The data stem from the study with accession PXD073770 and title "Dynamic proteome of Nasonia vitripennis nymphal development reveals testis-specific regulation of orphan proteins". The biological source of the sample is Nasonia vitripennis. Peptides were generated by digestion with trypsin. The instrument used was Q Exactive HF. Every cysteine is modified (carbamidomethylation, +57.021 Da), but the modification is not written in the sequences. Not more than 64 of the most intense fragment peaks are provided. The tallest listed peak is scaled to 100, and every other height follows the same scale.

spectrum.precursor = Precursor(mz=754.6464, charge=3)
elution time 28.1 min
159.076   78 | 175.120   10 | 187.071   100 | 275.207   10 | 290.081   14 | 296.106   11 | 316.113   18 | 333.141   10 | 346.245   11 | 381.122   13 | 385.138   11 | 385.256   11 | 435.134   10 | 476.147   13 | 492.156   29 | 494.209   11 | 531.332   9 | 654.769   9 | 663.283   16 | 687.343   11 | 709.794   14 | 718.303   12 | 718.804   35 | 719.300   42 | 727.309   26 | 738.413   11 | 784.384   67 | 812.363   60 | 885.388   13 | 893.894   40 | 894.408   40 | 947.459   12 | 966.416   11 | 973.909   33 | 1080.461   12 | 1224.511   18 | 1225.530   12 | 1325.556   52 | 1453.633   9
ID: DAECYGIQTGSNCCDNAAKK (prob. 99%)
Precursor error: +1.2 ppm; Bonds covered: 12 of 19; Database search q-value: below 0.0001; Source protein: Uncharacterized protein (A0A7M7HBD0); Position in protein: 579-598; Residues the ladder does not order: D1-A2, G6-I7, G10-S11, C13-D15, N16-A17
Fragment annotation: 159.076 -> a2, 187.071 -> b2, 275.207 -> y2, 290.081 -> internal-EC, 316.113 -> b3, 346.245 -> y3, 381.122 -> internal-CYG, 476.147 -> b4, 494.209 -> internal-CYGI, 531.332 -> y5, 654.769 -> y12-NH3²⁺, 663.283 -> y12²⁺, 718.303 -> y13-H2O²⁺, 718.804 -> y13-NH3²⁺, 719.300 -> y13-NH3²⁺ M+1, 727.309 -> y13²⁺, 812.363 -> y15²⁺, 885.388 -> y16-NH3²⁺, 893.894 -> y16²⁺, 966.416 -> y8, 973.909 -> y17²⁺, 1080.461 -> y9, 1224.511 -> y11, 1325.556 -> y12, 1453.633 -> y13